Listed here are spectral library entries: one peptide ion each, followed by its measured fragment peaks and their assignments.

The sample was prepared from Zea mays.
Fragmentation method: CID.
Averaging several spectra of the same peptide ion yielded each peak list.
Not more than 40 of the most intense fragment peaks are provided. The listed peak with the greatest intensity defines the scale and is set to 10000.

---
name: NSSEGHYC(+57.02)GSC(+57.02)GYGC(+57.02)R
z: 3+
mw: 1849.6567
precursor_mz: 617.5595
MZ: [612.248, 825.286, 868.802, 772.274, 613.241, 1076.360, 555.219, 392.162, 605.875, 874.805, 594.199, 875.292, 612.549, 859.308, 781.772, 611.875, 916.330, 556.231, 718.753, 688.739, 603.199, 531.678, 864.797, 717.245, 577.193, 596.865, 606.541, 855.775, 699.238, 874.293, 619.314, 522.676, 620.704, 714.243, 722.740, 859.793, 418.150, 578.211, 643.238, 1062.353]
I: [10000, 6719, 4541, 3555, 3459, 3230, 2700, 2590, 2458, 2406, 2362, 2155, 2078, 1909, 1875, 1871, 1821, 1797, 1632, 1571, 1561, 1539, 1506, 1472, 1426, 1312, 1292, 1252, 1250, 1243, 1146, 1130, 1036, 1031, 1014, 988, 967, 935, 734, 657]
annotation: [null, "y14++", "y15++", "y6", null, "y9", "y4", "y3", null, null, null, null, null, "y7", "y13++", "precursor-NH3+++", "y8", "y4 13C", null, "y11++", null, "b10-NH3++", null, "y12++", null, null, null, null, null, null, null, null, null, null, null, "y15-H2O++", "b4", null, null, "b10-NH3"]
Estimated probability: 99%

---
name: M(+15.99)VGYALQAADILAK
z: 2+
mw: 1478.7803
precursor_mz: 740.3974
MZ: [942.549, 829.466, 1013.586, 701.410, 1233.669, 538.224, 1009.509, 467.189, 731.375, 439.194, 825.387, 708.888, 630.371, 708.386, 304.127, 938.472, 247.107, 510.232, 651.308, 812.441, 372.169, 533.284, 672.364, 623.312, 1176.649, 559.333, 684.363, 751.340, 474.225, 779.368, 696.348, 587.313, 444.311, 1108.573]
I: [10000, 9453, 7871, 7441, 6265, 4207, 4011, 3882, 3728, 3584, 3547, 3516, 3469, 3450, 3264, 2949, 2756, 2668, 2561, 2318, 2174, 2064, 2039, 2008, 1963, 1946, 1879, 1561, 1550, 1465, 1460, 1447, 1321, 1315]
annotation: ["y9", "y8", "y10", "y7", "y12", "b5", null, "b4", "precursor-H2O++", "a4", null, "precursor-CH4SO++ 13C", "y6", "precursor-CH4SO++", "b3", null, "b2", "a5", "b6", "y8-NH3", null, null, null, "a6", "y11", "y5", null, null, "b5-CH4SO", "b7", null, "b6-CH4SO", "y4", null]
Estimated probability: 99%